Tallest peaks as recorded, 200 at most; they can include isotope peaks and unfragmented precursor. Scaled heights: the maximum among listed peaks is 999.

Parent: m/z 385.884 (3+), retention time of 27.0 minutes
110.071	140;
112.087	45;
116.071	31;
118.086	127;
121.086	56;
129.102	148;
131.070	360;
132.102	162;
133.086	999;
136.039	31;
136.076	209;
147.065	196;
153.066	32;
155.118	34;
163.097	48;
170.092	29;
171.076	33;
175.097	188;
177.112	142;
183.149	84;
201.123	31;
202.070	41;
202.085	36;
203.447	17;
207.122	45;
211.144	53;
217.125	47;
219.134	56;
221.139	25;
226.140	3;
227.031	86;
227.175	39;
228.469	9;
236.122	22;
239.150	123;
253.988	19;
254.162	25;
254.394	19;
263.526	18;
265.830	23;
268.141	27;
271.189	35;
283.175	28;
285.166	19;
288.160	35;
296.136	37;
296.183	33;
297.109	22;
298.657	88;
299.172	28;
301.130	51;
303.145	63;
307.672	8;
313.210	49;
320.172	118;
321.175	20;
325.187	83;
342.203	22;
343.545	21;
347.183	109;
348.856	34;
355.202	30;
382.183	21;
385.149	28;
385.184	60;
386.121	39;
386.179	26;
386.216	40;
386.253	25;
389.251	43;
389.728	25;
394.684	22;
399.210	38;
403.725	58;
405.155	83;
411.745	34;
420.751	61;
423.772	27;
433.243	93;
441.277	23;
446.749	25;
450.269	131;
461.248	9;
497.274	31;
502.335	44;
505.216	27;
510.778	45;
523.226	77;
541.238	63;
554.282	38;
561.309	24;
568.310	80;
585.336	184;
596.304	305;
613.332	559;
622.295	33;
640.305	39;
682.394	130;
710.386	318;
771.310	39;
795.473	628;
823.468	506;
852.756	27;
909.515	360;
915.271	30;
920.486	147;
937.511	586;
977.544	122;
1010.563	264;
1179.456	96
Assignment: RRHYPLNTV (confident)
Modifications: none
Theoretical neutral mass: 1154.6309 Da
Share of listed intensity explained: 49%
Bond coverage: 7 of 8
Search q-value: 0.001
Protein match: Tensin-1 (TNS1, Q9HBL0)
Species: Homo sapiens
Observed mass: 1154.630 Da
Order not fixed by the main ion series: none
Labelled peaks:
110.071 → imm(H)
112.087 → imm(R-NH3)
118.086 → y1
136.076 → imm(Y)
201.123 → y2-H2O
217.125 → b3-NH3++
219.134 → y2
296.183 → b2-NH3
298.657 → b4-NH3++
313.210 → b2
325.187 → int(PLN)
347.183 → b5-NH3++
403.725 → b6-NH3++
433.243 → b3-NH3
450.269 → b3
510.778 → b8-H2O++
554.282 → int(RHYP)
585.336 → a4
596.304 → b4-NH3
613.332 → b4
682.394 → a5
710.386 → b5
795.473 → a6
823.468 → b6
909.515 → a7
920.486 → b7-NH3
937.511 → b7

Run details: The analysed material came from Homo sapiens. Frozen tumor tissue homogenized in CHAPS lysis buffer; MHC I complexes immunoprecipitated with W6/32 antibody beads, acid-eluted, peptides desalted on C18 stage tips; label-free nanoLC-MS/MS (C18, positive mode) on Q Exactive HF or Orbitrap Exploris 480. Recorded for this sample: material: lung tumor tissue; clinical group: non-small cell lung carcinoma; extract: MHC class I immunoprecipitation (W6/32), eluted peptides. Digestion enzyme: none used.